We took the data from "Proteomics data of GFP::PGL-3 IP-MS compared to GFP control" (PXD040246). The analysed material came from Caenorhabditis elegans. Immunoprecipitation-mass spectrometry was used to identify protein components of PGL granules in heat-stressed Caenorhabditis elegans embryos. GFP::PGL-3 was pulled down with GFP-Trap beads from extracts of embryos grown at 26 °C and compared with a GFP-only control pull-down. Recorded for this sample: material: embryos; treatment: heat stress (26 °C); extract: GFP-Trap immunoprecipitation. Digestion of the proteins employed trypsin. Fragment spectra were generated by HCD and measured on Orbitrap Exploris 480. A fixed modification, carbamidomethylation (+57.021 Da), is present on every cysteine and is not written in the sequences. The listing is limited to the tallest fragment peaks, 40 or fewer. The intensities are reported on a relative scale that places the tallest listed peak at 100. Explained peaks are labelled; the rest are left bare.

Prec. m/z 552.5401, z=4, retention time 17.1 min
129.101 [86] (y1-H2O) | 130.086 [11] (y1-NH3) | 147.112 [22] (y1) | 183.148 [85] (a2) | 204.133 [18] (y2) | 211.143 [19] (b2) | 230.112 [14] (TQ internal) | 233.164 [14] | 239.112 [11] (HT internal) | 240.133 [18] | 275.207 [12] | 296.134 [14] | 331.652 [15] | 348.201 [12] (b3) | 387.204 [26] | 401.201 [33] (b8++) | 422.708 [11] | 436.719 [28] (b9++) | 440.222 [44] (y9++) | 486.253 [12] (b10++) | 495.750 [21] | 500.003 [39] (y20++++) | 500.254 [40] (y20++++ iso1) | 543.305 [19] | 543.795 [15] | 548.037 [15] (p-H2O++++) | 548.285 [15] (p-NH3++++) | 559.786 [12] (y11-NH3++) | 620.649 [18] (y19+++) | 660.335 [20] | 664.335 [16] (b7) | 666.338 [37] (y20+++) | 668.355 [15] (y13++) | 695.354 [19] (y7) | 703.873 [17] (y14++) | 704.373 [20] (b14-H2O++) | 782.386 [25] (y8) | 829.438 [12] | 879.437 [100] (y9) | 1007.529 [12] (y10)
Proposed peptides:
* PIHTSAGHAVTQKPSSTTTTGK (0.99)
Chemical formula: C93H155N29O33; Monoisotopic mass: 2206.1342 Da; Mass error: -1.3 ppm; Matched intensity: 80%; Protein match: Stress-induced protein 1 (sip-1, Q20363); Taxon: Caenorhabditis elegans; Observed mass: 2206.131 Da; Specificity: one end was not made by the enzyme; Residues whose order the peaks leave open: P1-I2, T4-G7, T11-Q12, S16-T20